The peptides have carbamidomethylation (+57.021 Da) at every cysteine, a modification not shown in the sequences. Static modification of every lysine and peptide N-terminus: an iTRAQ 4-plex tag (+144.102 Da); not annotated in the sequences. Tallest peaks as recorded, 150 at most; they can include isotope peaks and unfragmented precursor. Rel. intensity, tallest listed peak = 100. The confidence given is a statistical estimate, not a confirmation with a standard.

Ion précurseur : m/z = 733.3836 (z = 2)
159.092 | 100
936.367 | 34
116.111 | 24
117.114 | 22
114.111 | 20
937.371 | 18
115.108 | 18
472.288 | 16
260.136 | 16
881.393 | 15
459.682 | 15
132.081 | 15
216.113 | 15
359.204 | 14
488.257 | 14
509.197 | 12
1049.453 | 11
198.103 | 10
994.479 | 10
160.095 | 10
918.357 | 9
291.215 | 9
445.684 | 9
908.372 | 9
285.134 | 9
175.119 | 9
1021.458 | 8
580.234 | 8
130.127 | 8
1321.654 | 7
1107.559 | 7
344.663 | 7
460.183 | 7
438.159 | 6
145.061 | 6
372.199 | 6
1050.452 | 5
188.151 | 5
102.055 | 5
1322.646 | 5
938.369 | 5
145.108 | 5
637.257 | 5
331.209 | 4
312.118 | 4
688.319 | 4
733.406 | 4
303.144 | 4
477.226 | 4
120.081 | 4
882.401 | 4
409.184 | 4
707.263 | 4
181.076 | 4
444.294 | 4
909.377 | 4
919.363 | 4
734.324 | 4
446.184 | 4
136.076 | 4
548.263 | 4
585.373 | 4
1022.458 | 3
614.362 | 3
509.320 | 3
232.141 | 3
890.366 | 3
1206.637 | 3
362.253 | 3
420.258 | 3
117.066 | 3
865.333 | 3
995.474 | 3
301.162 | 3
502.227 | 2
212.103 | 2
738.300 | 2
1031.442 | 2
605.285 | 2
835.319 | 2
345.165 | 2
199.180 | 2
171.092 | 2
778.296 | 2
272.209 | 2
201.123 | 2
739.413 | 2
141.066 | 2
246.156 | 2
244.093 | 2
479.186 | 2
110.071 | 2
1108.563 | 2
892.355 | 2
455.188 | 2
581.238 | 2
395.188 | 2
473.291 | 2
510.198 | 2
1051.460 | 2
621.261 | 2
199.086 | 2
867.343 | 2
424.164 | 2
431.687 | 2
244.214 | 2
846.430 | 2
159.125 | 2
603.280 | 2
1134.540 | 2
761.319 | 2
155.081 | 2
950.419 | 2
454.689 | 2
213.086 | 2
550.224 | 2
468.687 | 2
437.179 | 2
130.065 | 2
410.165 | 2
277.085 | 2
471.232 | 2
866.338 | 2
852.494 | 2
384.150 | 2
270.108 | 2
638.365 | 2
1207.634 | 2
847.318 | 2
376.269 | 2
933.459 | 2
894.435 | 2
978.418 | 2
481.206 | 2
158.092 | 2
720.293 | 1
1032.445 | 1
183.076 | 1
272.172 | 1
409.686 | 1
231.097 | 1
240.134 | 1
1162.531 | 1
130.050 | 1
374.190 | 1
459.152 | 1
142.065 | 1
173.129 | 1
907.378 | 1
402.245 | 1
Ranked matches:
* DVLIFMDQNAR (confidence 99%)
Formula: C61[13C]3H104N17[15N]O19S
Theoretical neutral mass: 1464.7517 Da
Matched intensity: 28%
Cleavages seen: 8 of 10
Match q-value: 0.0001
Protein match: Maestro heat-like repeat-containing protein family member 2B (Mroh2b, Q7M6Y6)
Precursor neutral mass: 1464.753 Da
Order taken from the database: F5-M6, Q8-N9
Ions assigned: 114.111 -> reporter ion | 115.108 -> reporter ion | 116.111 -> reporter ion | 117.114 -> reporter ion | 120.081 -> Imm-F | 145.108 -> tag ion | 158.092 -> y(1)-NH3 | 175.119 -> y(1) | 232.141 -> a(1) | 246.156 -> y(2) | 260.136 -> b(1) | 331.209 -> a(2) | 359.204 -> b(2) | 444.294 -> a(3) | 471.232 -> y(4)-NH3 | 472.288 -> b(3) | 473.291 -> b(3) M+1 | 488.257 -> y(4) | 585.373 -> b(4) | 603.280 -> y(5) | 881.393 -> y(7) | 882.401 -> y(7) M+1 | 994.479 -> y(8) | 995.474 -> y(8) M+1 | 1107.559 -> y(9) | 1108.563 -> y(9) M+1 | 1206.637 -> y(10) | 1207.634 -> y(10) M+1

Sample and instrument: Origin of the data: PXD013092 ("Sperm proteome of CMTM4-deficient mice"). The sample originates from Mus musculus. Proteins were cut into peptides with trypsin. The instrument used was Q Exactive.